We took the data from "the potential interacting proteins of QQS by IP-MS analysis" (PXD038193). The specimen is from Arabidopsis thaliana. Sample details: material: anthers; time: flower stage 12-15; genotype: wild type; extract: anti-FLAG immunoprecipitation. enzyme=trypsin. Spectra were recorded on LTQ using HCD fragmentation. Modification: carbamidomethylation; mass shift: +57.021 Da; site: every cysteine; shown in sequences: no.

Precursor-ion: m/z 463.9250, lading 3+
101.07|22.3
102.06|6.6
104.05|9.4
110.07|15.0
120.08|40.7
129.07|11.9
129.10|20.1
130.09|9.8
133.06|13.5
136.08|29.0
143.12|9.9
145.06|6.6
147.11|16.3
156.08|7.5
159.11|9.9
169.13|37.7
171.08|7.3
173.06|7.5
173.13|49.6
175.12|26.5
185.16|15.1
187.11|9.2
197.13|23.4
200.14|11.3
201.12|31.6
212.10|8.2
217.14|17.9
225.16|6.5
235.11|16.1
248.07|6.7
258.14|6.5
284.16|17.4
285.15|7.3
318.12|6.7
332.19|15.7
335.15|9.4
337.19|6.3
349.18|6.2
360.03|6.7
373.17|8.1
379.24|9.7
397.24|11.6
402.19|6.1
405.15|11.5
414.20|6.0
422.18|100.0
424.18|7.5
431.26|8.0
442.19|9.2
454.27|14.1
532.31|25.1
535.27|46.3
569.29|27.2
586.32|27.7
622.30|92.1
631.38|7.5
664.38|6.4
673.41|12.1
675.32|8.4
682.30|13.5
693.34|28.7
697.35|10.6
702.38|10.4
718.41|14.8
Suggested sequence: SGESVVLSVTVGGAK
Chance of being right: 0.90
Other candidates: none
PTMs: none
Chemical formula: C59H104N16O22
Calculated mass: 1388.7511 Da
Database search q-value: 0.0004
Measured neutral mass: 1388.753 Da
Residues the ladder does not order: S1-G2, E3-L7, G12-A14
Fragment annotation: 201.12 -> y(2)-NH3 | 532.31 -> y(6) | 129.10 -> y(1)-H2O | 147.11 -> y(1) | 332.19 -> y(4) | 718.41 -> y(8) | 200.14 -> y(2)-H2O | 130.09 -> y(1)-NH3 | 442.19 -> b(5)-H2O | 431.26 -> y(5) | 631.38 -> y(7) | 145.06 -> b(2) | 102.06 -> immonium E | 258.14 -> y(3)-NH3